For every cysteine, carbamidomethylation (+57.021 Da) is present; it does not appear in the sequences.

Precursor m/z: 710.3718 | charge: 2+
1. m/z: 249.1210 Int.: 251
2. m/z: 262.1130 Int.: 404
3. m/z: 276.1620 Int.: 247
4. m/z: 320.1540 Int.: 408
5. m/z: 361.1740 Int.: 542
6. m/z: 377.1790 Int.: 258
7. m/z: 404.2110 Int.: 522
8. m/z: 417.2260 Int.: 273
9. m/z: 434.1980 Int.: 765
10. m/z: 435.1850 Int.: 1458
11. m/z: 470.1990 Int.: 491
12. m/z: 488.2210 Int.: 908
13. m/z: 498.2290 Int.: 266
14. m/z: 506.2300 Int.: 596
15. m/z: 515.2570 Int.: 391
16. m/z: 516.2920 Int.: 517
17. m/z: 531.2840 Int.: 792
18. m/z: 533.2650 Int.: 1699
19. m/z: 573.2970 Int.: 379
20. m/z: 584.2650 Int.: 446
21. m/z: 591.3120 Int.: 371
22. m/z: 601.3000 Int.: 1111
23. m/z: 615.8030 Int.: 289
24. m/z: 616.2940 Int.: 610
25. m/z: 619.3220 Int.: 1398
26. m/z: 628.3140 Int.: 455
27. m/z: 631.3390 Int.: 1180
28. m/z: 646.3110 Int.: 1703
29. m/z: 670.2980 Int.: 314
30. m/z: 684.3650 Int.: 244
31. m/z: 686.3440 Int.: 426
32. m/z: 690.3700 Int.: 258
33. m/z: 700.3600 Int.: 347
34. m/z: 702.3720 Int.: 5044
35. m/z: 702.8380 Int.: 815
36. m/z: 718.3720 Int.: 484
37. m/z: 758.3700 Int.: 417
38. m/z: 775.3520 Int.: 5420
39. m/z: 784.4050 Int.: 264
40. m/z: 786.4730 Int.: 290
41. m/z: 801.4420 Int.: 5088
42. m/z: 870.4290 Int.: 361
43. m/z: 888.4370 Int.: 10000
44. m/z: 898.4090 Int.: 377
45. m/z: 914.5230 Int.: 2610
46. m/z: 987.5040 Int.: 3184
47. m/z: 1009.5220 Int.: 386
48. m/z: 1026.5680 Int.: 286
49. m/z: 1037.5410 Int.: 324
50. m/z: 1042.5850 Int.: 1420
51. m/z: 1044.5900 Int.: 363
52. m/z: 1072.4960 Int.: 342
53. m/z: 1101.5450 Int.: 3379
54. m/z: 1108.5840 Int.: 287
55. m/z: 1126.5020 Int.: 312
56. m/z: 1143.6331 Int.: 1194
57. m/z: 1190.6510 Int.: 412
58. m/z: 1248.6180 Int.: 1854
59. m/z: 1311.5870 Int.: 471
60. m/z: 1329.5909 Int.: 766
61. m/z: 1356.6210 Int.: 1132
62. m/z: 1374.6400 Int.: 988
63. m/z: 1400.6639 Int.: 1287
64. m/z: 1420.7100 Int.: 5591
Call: EFTQLVANLQEK
Assignment confidence: confident, 99%
Other candidates: none found
Mods: none
Monoisotopic mass: 1418.7405 Da
Error: -8.1 ppm
Cleavages seen: 7 of 11
Taxon: Periconia digitata
Observed mass: 1418.729 Da
Assigned peaks:
249.1210: a2
377.1790: internal FTQ
404.2110: y3
506.2300: b4
601.3000: b5-18
631.3390: y5
684.3650: y6-18
700.3600: b6-18
702.3720: y6
718.3720: b6
784.4050: y7-17
801.4420: y7
914.5230: y8
1042.5850: y9
1143.6331: y10

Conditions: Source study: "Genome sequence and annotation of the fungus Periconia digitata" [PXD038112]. The material is from Periconia digitata. Mycelium ground in liquid nitrogen, sequential Tris/NaCl/urea/guanidine extraction, reduction, alkylation, trypsin digestion, C18 cleanup; nanoUHPLC timsTOF Pro PASEF DDA, Aurora C18 column, 57 min gradient. The protein sample was treated with trypsin for digestion. Acquired on timsTOF Pro.